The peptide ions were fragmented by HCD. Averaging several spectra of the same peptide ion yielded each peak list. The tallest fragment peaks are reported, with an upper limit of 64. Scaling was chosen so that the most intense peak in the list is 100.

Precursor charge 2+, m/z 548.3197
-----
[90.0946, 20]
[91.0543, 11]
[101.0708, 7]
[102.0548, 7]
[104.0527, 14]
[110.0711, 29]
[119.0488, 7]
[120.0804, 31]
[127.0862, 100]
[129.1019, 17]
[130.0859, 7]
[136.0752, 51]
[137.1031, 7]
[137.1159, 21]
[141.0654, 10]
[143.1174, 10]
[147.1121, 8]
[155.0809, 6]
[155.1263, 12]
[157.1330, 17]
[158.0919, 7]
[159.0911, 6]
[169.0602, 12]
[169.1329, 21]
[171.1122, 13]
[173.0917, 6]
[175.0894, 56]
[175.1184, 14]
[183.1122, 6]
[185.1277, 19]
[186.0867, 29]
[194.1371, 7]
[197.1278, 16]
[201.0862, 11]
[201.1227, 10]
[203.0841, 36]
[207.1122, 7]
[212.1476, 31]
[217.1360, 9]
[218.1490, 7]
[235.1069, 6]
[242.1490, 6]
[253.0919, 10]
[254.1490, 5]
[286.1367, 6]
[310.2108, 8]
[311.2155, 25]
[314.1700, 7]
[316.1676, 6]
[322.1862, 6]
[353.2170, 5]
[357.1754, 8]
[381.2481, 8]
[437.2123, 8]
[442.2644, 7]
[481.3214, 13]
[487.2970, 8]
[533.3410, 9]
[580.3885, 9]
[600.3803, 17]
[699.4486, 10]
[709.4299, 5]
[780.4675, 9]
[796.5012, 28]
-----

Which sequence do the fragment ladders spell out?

The precursor at m/z 548.3197, charge 2+, has a neutral mass of 1094.625 Da.

y-ion series, C-terminus onward, starting at 19.018 (water plus a proton):
y1 155.1263: +136.1085 = K(+8.01)
y2 212.1476: +57.0213 = G
y3 311.2155: +99.0679 = V
y5 481.3214: +170.1059 = a gap that may be A + V, or G + L/I (this step gives no order)
y6 580.3885: +99.0671 = V
y7 709.4299: +129.0414 = E
y8 780.4675: +71.0376 = A
Mass difference, last y ion to MH+: 315.16 = residues left unassigned

The b series goes from the N-terminus, and its starting value is a proton (1.007):
b2 203.0841: +202.0768 = a gap that may be A + M, or C + V, or D + S, or T + T (this step gives no order)
b3 316.1676: +113.0835 = L/I

So far the sequence reads <gap 202.0768>LAEV<gap 170.1059>VGK(+8.01), with masses in place of the unread parts. Read L as L or I.

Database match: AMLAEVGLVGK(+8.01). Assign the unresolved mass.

202.0768 = AM (calculated 202.078)
170.1059 = GL (calculated 170.106)
The whole peptide comes to 1094.625 Da, against 1094.625 measured.

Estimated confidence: 99%
Assignments: 175.0894 = a2; 203.0841 = b2; 212.1476 = y2; 311.2155 = y3; 137.1159 = y1-H2O; 104.0527 = immonium M; 481.3214 = y5; 155.1263 = y1; 580.3885 = y6; 780.4675 = y8; 357.1754 = int(AEVG); 314.1700 = int(LAE); 194.1371 = y2-H2O; 102.0548 = immonium E; 286.1367 = int(EVG); 316.1676 = b3; 709.4299 = y7